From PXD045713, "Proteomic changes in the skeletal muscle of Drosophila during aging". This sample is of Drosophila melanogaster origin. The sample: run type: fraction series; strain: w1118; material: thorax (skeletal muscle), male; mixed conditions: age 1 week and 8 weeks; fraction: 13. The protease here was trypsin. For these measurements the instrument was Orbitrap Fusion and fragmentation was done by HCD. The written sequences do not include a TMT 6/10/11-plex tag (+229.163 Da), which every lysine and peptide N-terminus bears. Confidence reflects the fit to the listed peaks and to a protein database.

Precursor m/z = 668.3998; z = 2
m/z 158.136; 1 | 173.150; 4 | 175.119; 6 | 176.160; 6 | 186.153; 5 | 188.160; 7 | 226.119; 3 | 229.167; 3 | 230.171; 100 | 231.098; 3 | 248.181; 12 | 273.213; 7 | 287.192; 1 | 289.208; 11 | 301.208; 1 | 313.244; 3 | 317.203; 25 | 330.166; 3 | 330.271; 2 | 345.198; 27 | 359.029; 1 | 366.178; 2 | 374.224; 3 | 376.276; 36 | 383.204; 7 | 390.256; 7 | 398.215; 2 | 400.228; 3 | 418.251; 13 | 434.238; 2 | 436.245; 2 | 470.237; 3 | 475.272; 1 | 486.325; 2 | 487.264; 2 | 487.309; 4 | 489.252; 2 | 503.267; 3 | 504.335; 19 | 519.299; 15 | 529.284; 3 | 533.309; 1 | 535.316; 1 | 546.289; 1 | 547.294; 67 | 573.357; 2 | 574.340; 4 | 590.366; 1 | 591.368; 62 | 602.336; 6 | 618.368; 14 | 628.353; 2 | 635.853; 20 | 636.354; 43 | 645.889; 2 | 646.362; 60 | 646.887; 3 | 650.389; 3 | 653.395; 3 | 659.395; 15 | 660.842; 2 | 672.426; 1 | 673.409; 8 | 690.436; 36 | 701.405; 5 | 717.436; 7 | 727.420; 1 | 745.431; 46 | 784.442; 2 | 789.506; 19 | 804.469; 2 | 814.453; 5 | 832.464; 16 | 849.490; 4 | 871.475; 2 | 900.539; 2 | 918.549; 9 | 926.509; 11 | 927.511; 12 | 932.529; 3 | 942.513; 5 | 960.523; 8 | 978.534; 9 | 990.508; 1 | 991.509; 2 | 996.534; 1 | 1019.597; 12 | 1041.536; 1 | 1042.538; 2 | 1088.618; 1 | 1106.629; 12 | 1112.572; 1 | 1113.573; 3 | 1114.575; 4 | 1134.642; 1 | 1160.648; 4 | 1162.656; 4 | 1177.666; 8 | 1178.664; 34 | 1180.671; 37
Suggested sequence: STEVVSQK
Confidence in the match: very high
Modified residues: only the fixed ones | Formula: C52[13C]8H104N12[15N]2O19 | Calculated monoisotopic mass: 1334.7811 Da | Intensity explained: 64% | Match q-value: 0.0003 | Protein: Stretchin-Mlck, isoform U (Strn-Mlck, A0A0B4KG35) | Position in protein: 2367-2374 | Species: Drosophila melanogaster | Observed mass: 1334.785 Da
Peaks accounted for: 376.276 = y1 +K; 504.335 = y2 +Q; 591.368 = y3 +S; 690.436 = y4 +V; 789.506 = y5 +V; 918.549 = y6 +E; 1019.597 = y7 +T; 317.203 = b1 +S; 418.251 = b2 +T; 547.294 = b3 +E; 646.362 = b4 +V; 745.431 = b5 +V; 832.464 = b6 +S; 960.523 = b7 +Q; 486.325 = y2-H2O; 487.309 = y2-NH3; 573.357 = y3-H2O; 574.340 = y3-NH3; 672.426 = y4-H2O; 673.409 = y4-NH3; 900.539 = y6-H2O; 529.284 = b3-H2O; 628.353 = b4-H2O; 727.420 = b5-H2O; 814.453 = b6-H2O; 942.513 = b7-H2O; 289.208 = a1; 390.256 = a2; 519.299 = a3; 618.368 = a4; 717.436 = a5; 804.469 = a6; 932.529 = a7; 659.395 = parent-H2O^2; 231.098 = int(TE); 330.166 = int(TEV); 230.171 = whole tag